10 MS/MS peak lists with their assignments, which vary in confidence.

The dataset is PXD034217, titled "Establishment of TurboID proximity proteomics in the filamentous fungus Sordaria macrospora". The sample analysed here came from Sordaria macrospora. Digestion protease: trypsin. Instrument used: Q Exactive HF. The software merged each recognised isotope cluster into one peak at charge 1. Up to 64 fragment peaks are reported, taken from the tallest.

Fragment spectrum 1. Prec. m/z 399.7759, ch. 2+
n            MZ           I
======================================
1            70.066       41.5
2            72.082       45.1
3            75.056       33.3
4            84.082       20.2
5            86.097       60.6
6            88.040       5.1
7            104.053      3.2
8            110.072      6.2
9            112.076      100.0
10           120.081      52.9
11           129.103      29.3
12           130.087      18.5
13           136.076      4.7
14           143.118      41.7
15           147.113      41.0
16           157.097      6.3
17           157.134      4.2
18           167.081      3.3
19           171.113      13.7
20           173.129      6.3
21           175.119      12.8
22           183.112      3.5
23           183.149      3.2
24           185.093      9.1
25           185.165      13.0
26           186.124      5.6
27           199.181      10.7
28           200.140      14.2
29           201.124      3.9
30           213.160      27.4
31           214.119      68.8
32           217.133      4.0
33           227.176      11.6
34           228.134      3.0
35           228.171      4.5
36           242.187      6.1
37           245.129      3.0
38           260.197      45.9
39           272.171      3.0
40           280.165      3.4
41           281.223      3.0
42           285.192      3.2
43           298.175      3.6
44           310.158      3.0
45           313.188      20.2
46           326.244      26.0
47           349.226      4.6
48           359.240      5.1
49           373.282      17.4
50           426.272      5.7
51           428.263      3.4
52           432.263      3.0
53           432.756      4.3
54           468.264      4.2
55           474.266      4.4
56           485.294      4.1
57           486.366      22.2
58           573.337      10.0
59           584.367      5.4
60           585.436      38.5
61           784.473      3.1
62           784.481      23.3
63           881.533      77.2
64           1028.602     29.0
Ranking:
  GK[+27.9949]VLILK	0.45
  [+27.9949]-GKVLILK	0.40
Protein: Pyruvate carboxylase (SMACR_05967, A0A8S8ZUM7) | Organism: Sordaria macrospora | Observed mass: 797.537 Da
Ions assigned (top candidate):
147.113,y1
260.197,y2
373.282,y3
486.366,y4
585.436,y5
214.119,b2
313.188,b3
426.272,b4
129.103,y1-H2O
130.087,y1-NH3
242.187,y2-H2O
186.124,a2
285.192,a3
326.244,VLI internal
72.082,imm V
84.082,imm K-NH3
86.097,imm L/I

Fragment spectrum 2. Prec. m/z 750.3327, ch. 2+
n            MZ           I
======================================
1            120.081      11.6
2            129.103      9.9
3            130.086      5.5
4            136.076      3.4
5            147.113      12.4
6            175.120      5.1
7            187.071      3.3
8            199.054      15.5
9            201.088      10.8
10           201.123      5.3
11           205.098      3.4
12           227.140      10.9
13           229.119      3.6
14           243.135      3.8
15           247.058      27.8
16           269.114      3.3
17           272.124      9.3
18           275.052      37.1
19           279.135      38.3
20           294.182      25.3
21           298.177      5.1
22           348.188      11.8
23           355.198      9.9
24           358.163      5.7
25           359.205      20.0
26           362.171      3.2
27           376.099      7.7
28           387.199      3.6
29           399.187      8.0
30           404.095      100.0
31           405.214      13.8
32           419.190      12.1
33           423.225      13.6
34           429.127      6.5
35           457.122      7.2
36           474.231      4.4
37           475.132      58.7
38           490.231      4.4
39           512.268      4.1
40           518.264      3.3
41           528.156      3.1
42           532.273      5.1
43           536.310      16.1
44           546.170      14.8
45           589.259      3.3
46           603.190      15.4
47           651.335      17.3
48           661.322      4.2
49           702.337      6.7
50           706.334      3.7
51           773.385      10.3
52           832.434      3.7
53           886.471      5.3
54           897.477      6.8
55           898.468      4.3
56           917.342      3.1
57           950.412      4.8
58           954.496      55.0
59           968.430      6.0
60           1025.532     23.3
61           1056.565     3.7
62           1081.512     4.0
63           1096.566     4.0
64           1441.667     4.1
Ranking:
  C[+39.9949]MEAAGFVDIEFK	0.75
Observed mass: 1498.651 Da
Ions assigned:
147.113,y1
294.182,y2
423.225,y3
536.310,y4
651.335,y5
897.477,y7
954.496,y8
1025.532,y9
1096.566,y10
275.052,b2
404.095,b3
475.132,b4
546.170,b5
603.190,b6
129.103,y1-H2O
130.086,y1-NH3
405.214,y3-H2O
457.122,b4-H2O
528.156,b5-H2O
247.058,a2
376.099,a3
201.088,EA internal
201.123,DI-CO internal
205.098,GF internal
229.119,DI internal
243.135,IE internal
272.124,EAA internal
358.163,DIE internal
362.171,FVD internal
419.190,GFVD internal
120.081,imm F

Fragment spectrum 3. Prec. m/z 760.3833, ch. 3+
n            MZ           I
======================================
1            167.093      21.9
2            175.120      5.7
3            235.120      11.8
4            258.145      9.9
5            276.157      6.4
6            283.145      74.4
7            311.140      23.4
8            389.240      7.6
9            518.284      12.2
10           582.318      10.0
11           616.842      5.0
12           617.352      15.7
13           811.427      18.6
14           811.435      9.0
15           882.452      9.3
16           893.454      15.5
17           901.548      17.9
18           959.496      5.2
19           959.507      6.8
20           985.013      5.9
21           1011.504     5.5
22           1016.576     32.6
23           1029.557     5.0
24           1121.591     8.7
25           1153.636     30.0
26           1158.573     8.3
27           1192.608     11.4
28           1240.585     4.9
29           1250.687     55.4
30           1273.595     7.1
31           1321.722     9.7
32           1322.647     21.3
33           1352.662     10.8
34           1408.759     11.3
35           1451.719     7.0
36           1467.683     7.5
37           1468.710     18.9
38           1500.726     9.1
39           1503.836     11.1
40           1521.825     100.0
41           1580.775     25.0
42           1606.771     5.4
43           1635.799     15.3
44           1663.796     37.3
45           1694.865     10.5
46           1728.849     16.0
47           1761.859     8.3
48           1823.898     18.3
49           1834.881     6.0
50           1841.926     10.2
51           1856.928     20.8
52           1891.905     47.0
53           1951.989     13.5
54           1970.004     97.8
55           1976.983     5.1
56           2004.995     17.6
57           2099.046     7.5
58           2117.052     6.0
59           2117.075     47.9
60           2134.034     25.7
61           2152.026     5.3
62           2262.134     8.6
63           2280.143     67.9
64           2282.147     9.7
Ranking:
  YFLSRPEIGEEFH[+57.0215]VELEK	0.90
Theoretical neutral mass: 2278.1270 Da | Bonds covered: 9 of 17 | Protein: Pyruvate carboxylase (SMACR_05967, A0A8S8ZUM7) | Organism: Sordaria macrospora | Observed mass: 2278.128 Da
Ions assigned:
276.157,y2
389.240,y3
518.284,y4
617.352,y5
811.427,y6
1273.595,y10
985.013,y16^2
311.140,b2
893.454,b7
1192.608,b10
1468.710,b12
1761.859,b14
258.145,y2-H2O
1951.989,y16-NH3
2099.046,y17-NH3
283.145,a2

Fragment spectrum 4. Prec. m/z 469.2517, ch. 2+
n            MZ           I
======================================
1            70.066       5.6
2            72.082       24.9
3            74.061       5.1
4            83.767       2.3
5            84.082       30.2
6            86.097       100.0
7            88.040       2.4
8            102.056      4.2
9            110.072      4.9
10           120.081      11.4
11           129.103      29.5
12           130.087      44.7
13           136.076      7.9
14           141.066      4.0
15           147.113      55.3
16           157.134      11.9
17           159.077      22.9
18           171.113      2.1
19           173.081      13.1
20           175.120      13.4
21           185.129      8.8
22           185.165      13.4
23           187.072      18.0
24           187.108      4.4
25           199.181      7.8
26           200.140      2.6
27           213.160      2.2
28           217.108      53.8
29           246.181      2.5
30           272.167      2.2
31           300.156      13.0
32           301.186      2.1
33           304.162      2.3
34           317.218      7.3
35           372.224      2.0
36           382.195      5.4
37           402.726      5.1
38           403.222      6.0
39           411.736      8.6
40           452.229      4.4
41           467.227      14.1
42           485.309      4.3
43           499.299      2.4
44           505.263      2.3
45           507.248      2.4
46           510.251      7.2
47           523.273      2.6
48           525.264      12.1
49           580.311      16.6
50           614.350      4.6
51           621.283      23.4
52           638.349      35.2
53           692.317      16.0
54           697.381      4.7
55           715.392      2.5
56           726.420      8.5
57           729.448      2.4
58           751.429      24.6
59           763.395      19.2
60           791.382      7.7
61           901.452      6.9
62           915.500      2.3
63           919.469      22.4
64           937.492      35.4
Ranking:
  DAILADAVK plus a sodium ion in place of a proton (+21.982 Da), site not determined	0.90
Protein: Pyruvate carboxylase (SMACR_05967, A0A8S8ZUM7) | Organism: Sordaria macrospora | Observed mass: 936.489 Da
Ions assigned:
147.113,y1
246.181,y2
317.218,y3
525.264,y5
638.349,y6
751.429,y7
411.736,y8^2
187.072,b2
300.156,b3
621.283,b6
692.317,b7
791.382,b8
129.103,y1-H2O
130.087,y1-NH3
507.248,y5-H2O
402.726,y8-H2O^2
403.222,y8-NH3^2
88.040,a1
159.077,a2
763.395,a8
937.492,precursor
157.134,AI-CO internal
171.113,AV internal
185.129,AI internal
72.082,imm V
84.082,imm K-NH3
86.097,imm L/I

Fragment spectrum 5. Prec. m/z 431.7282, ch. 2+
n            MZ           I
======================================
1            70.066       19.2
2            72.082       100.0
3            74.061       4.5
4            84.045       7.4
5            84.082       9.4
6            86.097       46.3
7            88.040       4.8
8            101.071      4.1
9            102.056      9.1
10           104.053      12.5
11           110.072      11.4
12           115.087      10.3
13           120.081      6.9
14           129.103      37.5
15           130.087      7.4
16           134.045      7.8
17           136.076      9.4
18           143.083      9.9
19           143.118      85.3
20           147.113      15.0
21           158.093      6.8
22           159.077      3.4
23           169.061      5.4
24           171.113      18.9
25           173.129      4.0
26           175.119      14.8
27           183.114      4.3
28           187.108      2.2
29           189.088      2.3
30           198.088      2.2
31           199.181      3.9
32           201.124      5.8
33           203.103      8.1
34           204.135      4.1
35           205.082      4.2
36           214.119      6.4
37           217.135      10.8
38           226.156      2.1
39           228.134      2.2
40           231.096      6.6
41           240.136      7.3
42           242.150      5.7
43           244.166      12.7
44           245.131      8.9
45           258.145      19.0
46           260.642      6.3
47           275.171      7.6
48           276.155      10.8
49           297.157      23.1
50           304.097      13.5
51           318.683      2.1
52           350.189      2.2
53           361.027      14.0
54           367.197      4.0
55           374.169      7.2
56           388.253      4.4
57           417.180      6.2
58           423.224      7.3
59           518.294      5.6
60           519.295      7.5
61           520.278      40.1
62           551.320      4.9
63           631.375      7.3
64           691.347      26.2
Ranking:
  AVGDMLQK picked at isotope +1	0.99
Theoretical neutral mass: 860.4426 Da | Bonds covered: 6 of 7 | Protein: Dipeptidyl peptidase 3 (SMACR_04358, A0A8S9A2N1) | Organism: Sordaria macrospora | Observed mass: 861.442 Da (M+1 peak)
Ions assigned:
147.113,y1
275.171,y2
388.253,y3
519.295,y4
691.347,y6
171.113,b2
228.134,b3
129.103,y1-H2O
130.087,y1-NH3
258.145,y2-NH3
143.118,a2
217.135,ML-CO internal
242.150,LQ internal
245.131,ML internal
304.097,GDM internal
417.180,GDML internal
72.082,imm V
84.045,imm Q-NH3
84.082,imm K-NH3
86.097,imm L/I
88.040,imm D
101.071,imm Q
104.053,imm M

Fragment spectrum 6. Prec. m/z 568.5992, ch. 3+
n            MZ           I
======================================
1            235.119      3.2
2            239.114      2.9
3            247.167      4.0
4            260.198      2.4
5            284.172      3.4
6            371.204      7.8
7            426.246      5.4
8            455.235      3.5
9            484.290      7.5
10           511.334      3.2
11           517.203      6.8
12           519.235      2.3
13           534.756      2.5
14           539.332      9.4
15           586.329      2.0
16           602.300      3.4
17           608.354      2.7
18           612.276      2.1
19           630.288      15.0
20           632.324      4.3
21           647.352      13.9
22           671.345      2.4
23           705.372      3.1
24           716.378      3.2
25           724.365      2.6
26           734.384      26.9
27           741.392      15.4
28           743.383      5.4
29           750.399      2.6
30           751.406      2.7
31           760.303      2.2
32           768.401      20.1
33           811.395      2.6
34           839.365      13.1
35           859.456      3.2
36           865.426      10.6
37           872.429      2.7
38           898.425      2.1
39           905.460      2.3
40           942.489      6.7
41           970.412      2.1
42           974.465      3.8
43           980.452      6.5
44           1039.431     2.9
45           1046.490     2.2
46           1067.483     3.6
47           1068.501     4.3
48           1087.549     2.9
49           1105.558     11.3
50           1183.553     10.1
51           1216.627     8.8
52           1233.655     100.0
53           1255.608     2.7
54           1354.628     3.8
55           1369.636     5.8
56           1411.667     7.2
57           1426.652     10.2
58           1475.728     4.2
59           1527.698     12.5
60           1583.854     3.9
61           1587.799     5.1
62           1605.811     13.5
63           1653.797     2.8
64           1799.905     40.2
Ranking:
  RISS[+79.9663]ISDMSYLSHK	0.55
  RIS[+79.9663]SISDMSYLSHK	0.40
Protein: Biotin carboxylase (SMACR_09567, A0A8S8ZG96) | Organism: Sordaria macrospora | Observed mass: 1702.776 Da
Ions assigned (top candidate):
284.172,y2
371.204,y3
484.290,y4
647.352,y5
734.384,y6
865.426,y7
980.452,y8
1067.483,y9
839.365,b7
970.412,b8
716.378,y6-H2O
426.246,b4-H3PO4
539.332,b5-H3PO4
741.392,b7-H3PO4
872.429,b8-H3PO4
1039.431,b9-H2O

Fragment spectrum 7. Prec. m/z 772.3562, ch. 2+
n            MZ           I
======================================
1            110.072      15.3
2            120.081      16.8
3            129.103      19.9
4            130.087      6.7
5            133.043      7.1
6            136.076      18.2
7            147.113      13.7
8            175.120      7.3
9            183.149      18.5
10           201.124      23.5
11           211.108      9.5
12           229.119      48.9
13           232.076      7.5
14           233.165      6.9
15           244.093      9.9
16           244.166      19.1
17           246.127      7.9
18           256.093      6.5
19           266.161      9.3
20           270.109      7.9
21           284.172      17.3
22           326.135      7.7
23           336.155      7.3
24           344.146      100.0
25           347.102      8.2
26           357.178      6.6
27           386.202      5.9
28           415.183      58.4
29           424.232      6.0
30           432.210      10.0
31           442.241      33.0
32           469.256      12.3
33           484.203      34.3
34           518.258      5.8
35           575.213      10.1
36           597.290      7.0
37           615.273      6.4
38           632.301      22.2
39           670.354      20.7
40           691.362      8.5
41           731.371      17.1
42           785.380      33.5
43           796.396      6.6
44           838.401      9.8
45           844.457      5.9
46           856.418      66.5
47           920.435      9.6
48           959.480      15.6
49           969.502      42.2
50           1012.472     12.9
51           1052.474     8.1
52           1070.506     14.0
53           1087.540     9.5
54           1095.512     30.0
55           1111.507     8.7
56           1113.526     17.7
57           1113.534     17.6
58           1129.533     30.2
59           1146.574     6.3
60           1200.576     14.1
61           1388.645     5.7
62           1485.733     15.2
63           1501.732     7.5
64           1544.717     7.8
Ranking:
  [+27.9949]-SIDAC[+57.0215]LADLDGTHK	0.75
  S[+27.9949]IDAC[+57.0215]LADLDGTHK	0.15
Observed mass: 1542.698 Da
Ions assigned (top candidate):
147.113,y1
284.172,y2
442.241,y4
670.354,y6
785.380,y7
856.418,y8
969.502,y9
1129.533,y10
1200.576,y11
229.119,b2
344.146,b3
415.183,b4
575.213,b5
129.103,y1-H2O
130.087,y1-NH3
266.161,y2-H2O
424.232,y4-H2O
838.401,y8-H2O
211.108,b2-H2O
326.135,b3-H2O
201.124,a2
232.076,AC[+57.0215] internal
347.102,DAC[+57.0215] internal
110.072,imm H
133.043,imm C(cam)

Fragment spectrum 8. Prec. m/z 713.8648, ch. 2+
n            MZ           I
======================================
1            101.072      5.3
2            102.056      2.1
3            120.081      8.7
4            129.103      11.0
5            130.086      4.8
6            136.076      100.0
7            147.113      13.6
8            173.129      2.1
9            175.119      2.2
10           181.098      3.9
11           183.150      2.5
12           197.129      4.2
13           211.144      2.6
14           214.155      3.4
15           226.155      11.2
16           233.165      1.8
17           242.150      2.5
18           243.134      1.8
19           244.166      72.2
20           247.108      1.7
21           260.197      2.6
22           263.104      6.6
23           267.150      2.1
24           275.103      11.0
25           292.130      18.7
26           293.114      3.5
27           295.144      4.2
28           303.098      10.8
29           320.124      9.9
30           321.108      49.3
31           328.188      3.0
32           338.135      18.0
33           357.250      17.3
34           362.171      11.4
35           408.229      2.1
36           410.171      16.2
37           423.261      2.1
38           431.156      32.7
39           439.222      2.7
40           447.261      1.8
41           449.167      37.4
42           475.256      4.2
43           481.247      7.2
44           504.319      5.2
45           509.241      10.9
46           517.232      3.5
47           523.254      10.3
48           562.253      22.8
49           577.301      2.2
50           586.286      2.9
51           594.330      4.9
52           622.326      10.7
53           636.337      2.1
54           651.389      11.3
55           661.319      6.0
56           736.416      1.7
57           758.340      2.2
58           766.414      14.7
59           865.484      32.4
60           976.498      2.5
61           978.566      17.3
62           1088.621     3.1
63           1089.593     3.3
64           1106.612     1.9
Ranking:
  [+27.9949]-EYQIVDFFLPK	0.90
Theoretical neutral mass: 1425.7180 Da | Bonds covered: 9 of 10 | Protein: Small ribosomal subunit protein uS5 (SMACR_07419, A0A8S8ZMB3) | Organism: Sordaria macrospora | Observed mass: 1425.715 Da
Ions assigned:
147.113,y1
244.166,y2
357.250,y3
504.319,y4
651.389,y5
766.414,y6
865.484,y7
978.566,y8
321.108,b2
449.167,b3
562.253,b4
661.319,b5
129.103,y1-H2O
130.086,y1-NH3
226.155,y2-H2O
1088.621,y9-H2O
1089.593,y9-NH3
303.098,b2-H2O
431.156,b3-H2O
758.340,b6-H2O
293.114,a2
183.150,LP-CO internal
211.144,LP internal
214.155,QI-CO internal
242.150,QI internal
263.104,DF internal
267.150,FF-CO internal
292.130,YQ internal
295.144,FF internal
328.188,IVD internal
362.171,VDF internal
408.229,FFL internal
410.171,DFF internal
475.256,IVDF internal
509.241,VDFF internal
523.254,DFFL internal
101.072,imm Q
102.056,imm E
120.081,imm F
136.076,imm Y

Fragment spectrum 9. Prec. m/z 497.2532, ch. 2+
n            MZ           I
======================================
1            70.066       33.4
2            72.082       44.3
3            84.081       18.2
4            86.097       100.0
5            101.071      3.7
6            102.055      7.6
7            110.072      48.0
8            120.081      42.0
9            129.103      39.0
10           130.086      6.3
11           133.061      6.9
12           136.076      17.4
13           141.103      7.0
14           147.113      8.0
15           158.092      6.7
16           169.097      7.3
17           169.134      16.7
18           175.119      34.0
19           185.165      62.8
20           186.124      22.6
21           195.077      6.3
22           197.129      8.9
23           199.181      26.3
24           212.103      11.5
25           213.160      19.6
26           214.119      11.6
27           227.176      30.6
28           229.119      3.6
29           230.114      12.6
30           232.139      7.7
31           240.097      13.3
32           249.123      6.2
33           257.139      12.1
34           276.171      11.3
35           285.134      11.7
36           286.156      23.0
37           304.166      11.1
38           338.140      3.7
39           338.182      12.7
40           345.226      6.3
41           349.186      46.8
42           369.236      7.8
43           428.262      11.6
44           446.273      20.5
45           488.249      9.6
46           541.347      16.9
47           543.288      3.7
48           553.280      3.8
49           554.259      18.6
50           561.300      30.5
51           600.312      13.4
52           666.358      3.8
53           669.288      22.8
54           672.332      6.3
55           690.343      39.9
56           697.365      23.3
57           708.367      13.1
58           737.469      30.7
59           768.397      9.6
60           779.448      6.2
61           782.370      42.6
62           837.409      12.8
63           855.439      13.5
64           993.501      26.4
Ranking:
  K[+27.9949]FEDTIGR	0.50
  [+27.9949]-KFEDTIGR	0.35
Protein: Uncharacterized protein (SMACR_08935, A0A8S8ZPW9) | Organism: Sordaria macrospora | Observed mass: 992.492 Da
Ions assigned (top candidate):
175.119,y1
232.139,y2
345.226,y3
446.273,y4
561.300,y5
690.343,y6
837.409,y7
304.166,b2
158.092,y1-NH3
428.262,y4-H2O
543.288,y5-H2O
672.332,y6-H2O
286.156,b2-H2O
129.103,a1
276.171,a2
488.249,precursor-H2O^2
993.501,precursor
86.097,imm L/I
102.055,imm E
120.081,imm F

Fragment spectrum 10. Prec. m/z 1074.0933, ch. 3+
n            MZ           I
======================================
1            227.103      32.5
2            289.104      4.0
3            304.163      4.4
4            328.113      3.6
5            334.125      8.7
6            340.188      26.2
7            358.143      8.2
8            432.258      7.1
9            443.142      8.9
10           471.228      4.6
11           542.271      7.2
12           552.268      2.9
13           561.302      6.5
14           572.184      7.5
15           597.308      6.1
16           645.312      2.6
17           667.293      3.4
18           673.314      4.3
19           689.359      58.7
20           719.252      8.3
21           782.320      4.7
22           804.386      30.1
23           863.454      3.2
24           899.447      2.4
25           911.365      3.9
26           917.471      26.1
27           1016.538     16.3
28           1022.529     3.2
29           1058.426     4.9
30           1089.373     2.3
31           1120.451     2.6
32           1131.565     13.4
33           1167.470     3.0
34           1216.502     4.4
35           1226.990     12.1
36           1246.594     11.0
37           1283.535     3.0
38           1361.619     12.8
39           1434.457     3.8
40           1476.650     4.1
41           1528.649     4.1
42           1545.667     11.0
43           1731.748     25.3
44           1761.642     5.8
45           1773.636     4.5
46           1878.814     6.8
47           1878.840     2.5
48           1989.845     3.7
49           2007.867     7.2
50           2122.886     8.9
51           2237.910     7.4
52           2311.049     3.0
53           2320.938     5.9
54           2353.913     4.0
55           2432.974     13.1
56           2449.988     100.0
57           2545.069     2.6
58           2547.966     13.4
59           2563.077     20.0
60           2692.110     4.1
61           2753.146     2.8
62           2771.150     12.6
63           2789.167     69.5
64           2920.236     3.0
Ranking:
  MAMPELPDDDEFWS[+79.9663]DDDDVIDGAEKER	0.99
Theoretical neutral mass: 3219.2574 Da | Bonds covered: 13 of 26 | Protein: Uncharacterized protein (SMACR_05559, A0A8S8ZTV1) | Organism: Sordaria macrospora | Observed mass: 3219.258 Da
Ions assigned:
304.163,y2
432.258,y3
561.302,y4
689.359,y6
804.386,y7
917.471,y8
1016.538,y9
1131.565,y10
1246.594,y11
1361.619,y12
1476.650,y13
2547.966,y21
334.125,b3
1545.667,y14-H3PO4
1731.748,y15-H3PO4
1878.814,y16-H3PO4
2007.867,y17-H3PO4
2122.886,y18-H3PO4
2237.910,y19-H3PO4
2449.988,y21-H3PO4
2563.077,y22-H3PO4
2692.110,y23-H3PO4
2789.167,y24-H3PO4
2920.236,y25-H3PO4
227.103,PE internal
328.113,PDD internal
340.188,PEL internal
358.143,MPE internal
443.142,PDDD internal
471.228,MPEL internal
552.268,PELPD internal
572.184,PDDDE internal
667.293,PELPDD internal
719.252,PDDDEF internal